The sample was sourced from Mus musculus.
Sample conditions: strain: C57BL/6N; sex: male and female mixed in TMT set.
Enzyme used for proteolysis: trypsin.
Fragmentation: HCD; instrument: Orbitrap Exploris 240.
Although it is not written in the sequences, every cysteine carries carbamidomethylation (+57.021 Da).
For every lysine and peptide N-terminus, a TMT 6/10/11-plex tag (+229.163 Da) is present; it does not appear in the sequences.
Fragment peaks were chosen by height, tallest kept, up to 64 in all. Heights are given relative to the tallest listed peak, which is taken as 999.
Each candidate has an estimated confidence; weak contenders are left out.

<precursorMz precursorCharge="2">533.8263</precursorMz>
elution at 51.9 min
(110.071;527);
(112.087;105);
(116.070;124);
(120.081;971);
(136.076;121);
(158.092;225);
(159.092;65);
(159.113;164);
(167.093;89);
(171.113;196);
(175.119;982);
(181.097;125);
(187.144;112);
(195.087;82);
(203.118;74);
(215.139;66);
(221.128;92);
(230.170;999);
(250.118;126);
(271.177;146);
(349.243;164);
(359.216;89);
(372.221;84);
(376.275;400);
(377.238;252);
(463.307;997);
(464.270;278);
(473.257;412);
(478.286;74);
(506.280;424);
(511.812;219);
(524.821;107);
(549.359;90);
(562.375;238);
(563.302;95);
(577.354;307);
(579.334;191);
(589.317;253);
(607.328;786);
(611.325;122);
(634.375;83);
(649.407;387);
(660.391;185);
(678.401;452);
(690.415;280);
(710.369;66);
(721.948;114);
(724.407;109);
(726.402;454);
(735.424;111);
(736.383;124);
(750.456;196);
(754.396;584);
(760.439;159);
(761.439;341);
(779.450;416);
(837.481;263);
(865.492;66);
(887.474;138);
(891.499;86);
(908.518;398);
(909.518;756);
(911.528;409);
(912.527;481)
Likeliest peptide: FSITTLR (50%); else FSLTTLR (50%)
The I/L forms fit the peaks equally well.
Neutral mass: 1065.638 Da
Fragment ions, assuming the first: 175.119 -> y1, 690.415 -> y6, 377.238 -> b1, 464.270 -> b2, 577.354 -> b3, 678.401 -> b4, 779.450 -> b5, 158.092 -> y1-17, 271.177 -> y2-17, 372.221 -> y3-17, 660.391 -> b4-18, 761.439 -> b5-18, 349.243 -> a1, 549.359 -> a3, 524.821 -> prec-18^2, 112.087 -> imm(R-17), 120.081 -> imm(F), 230.170 -> whole tag